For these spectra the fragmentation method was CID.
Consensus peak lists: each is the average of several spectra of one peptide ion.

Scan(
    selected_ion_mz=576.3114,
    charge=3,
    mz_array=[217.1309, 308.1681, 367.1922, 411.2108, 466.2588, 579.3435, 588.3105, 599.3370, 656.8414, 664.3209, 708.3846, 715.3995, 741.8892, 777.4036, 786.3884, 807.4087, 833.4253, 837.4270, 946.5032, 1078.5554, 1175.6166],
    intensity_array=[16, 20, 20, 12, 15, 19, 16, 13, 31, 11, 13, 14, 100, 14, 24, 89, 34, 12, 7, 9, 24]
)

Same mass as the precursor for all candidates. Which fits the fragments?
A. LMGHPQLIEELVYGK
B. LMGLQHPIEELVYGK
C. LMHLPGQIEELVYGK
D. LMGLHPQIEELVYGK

Chosen: D (LMGLHPQIEELVYGK).

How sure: 0.99
Peak assignments: 741.8892 -> y13²⁺ | 807.4087 -> y14²⁺ | 656.8414 -> y11²⁺ | 1175.6166 -> y10 | 308.1681 -> int(GLH) | 367.1922 -> y3 | 579.3435 -> y5 | 588.3105 -> y10²⁺ | 217.1309 -> a2 | 466.2588 -> y4 | 777.4036 -> b7 | 708.3846 -> y6 | 837.4270 -> y7 | 1078.5554 -> y9